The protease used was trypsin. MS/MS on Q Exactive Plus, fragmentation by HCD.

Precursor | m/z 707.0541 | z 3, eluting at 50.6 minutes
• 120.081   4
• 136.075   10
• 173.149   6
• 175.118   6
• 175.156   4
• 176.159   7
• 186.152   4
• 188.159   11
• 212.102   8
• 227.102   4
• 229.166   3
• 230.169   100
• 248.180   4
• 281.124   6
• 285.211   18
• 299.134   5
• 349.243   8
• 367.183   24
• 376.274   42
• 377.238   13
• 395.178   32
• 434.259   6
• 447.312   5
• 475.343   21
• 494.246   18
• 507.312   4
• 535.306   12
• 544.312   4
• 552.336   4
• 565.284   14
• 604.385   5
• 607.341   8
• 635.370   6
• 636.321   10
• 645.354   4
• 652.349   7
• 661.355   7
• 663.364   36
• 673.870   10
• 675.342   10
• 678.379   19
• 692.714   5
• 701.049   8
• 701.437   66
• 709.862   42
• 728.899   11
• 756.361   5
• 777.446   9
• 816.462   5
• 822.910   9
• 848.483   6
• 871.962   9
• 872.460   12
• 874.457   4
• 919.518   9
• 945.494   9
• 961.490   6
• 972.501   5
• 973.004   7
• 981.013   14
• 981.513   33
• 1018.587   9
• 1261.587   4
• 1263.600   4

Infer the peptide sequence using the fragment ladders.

Since the precursor at m/z 707.0541 has charge 3+, its neutral mass is 2118.140 Da.

From a start of water plus a proton (19.018), the y ions read from the C-terminal end:
y1 376.274: +357.256 = K(+229.16)
y2 475.343: +99.069 = V
y3 604.385: +129.042 = E
y4 701.437: +97.052 = P
y5 816.462: +115.025 = D
The last y ion falls 1302.69 short of MH+, which corresponds to a stretch that the mass alone does not identify

Stepping through the b ions from the N-terminus, beginning from a proton (1.007):
b1 377.238: +376.231 = F with the terminal +229.16
b2 434.259: +57.021 = G
b3 535.306: +101.047 = T
b4 663.364: +128.058 = Q
b6 874.457: +211.093 = tentatively N + P, order unknown
b7 961.490: +87.033 = S

The complement of y 816.462 lies 342.20 from b 961.490: a stretch that the mass alone does not identify

What the steps support is [TMT6plex]-FGTQ[211.093]S[342.20]DPEVK[TMT6plex]; they leave the rest open.

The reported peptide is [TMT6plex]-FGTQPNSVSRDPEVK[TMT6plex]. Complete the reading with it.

211.093 Da is PN, whose residues add up to 211.096.
342.20 Da is VSR, whose residues add up to 342.202.
The whole peptide comes to 2118.148 Da, against 2118.140 measured.

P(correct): 0.99
Assignments: 376.274 is y1, 475.343 is y2, 604.385 is y3, 701.437 is y4, 816.462 is y5, 728.899 is y11^2+, 871.962 is y14^2+, 377.238 is b1, 434.259 is b2, 535.306 is b3, 663.364 is b4, 874.457 is b6, 961.490 is b7, 652.349 is b10^2+, 709.862 is b11^2+, 822.910 is b13^2+, 645.354 is b4-18, 349.243 is a1, 507.312 is a3, 635.370 is a4, 701.049 is p-18^3+, 212.102 is internal PN, 227.102 is internal PE, 281.124 is internal PNS-18, 299.134 is internal PNS, 120.081 is Imm-F, 230.169 is intact tag, 872.460 is y14^2+ iso1